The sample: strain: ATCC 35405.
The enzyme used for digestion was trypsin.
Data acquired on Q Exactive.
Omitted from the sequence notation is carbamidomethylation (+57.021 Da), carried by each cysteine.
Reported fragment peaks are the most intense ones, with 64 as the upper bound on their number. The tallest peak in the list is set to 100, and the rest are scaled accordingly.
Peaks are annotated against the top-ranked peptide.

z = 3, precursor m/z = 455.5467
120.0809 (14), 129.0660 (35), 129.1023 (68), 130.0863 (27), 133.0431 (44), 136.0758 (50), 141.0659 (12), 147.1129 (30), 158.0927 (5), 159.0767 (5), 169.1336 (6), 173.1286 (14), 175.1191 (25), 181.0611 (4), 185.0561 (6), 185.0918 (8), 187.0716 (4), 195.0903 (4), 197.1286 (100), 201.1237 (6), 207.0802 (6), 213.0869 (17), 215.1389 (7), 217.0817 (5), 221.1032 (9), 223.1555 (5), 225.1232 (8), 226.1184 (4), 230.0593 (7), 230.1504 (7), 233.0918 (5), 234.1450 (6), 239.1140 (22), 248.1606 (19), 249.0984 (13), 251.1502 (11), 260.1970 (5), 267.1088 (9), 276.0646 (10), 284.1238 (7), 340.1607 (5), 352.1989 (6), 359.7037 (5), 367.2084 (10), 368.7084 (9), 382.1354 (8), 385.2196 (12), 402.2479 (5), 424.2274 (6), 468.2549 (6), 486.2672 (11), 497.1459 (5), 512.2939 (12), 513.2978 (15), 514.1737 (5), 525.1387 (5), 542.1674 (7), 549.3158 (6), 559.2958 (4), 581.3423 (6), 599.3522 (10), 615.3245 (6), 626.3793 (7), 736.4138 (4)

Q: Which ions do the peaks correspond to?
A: 197.1286 a2, 129.1023 y1-H2O, 133.0431 immonium C(cam), 147.1129 y1, 130.0863 y1-NH3, 248.1606 y2, 385.2196 y3, 486.2672 y4, 367.2084 y3-H2O, 599.3522 y5, 368.7084 y6++, 382.1354 internal DEH, 225.1232 b2, 542.1674 internal CDEH, 230.1504 y2-H2O, 468.2549 y4-H2O, 424.2274 y7-H2O++, 581.3423 y5-H2O, 352.1989 internal HLT, 340.1607 internal THT, 359.7037 y6-H2O++, 736.4138 y6

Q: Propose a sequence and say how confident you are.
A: [Gln->pyro-Glu]-QICDEHLTHTK
Assignment confidence: 99%

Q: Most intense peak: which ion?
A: mz=197.1286; ion=a2; description=the first 2 residues (QI), charge 1+, minus CO

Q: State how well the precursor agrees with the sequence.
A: Expected m/z 455.5470; deviation -0.6 ppm.

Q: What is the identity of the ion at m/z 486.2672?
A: The signal at m/z 486.2672 corresponds to y4, namely the last 4 residues (THTK), charge 1+.